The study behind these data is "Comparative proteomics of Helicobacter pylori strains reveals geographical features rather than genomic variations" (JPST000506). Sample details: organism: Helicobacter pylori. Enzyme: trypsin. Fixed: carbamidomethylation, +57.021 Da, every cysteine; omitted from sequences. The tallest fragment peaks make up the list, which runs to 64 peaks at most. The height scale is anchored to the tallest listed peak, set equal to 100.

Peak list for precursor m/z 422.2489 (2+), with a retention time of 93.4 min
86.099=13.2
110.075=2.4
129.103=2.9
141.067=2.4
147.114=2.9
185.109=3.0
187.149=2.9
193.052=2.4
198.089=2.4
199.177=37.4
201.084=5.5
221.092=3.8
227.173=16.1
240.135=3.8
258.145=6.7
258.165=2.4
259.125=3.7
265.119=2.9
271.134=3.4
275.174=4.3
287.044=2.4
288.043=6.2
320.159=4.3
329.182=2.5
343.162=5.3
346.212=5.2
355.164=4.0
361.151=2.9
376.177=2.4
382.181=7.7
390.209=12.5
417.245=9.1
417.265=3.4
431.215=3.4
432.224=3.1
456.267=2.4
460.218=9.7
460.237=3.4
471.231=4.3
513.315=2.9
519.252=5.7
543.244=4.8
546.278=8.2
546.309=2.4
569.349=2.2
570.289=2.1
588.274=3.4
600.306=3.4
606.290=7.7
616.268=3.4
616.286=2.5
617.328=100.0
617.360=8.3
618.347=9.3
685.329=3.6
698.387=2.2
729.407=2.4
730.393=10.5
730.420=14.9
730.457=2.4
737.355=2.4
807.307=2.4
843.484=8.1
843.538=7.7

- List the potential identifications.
  LLAQ(deam)AAQK - high, 98%

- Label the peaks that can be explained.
  * 147.11 = y1
* 275.17 = y2
* 346.21 = y3
* 417.25 = y4
* 546.28 = y5
* 617.33 = y6
* 730.42 = y7
* 227.17 = b2
* 129.10 = y1-H2O
* 258.15 = y2-NH3
* 329.18 = y3-NH3
* 600.31 = y6-NH3
* 199.18 = a2
* 343.16 = int. AQ(deam)AA
* 86.10 = L/I immonium

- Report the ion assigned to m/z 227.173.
  mz=227.173; ion=b2; description=the first 2 residues (LL), charge 1+

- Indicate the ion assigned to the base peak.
  mz=617.328; ion=y6; description=the last 6 residues (AQAAQK), charge 1+

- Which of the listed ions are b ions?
  b2.

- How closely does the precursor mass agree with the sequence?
  Expected m/z 422.2504; deviation -3.5 ppm.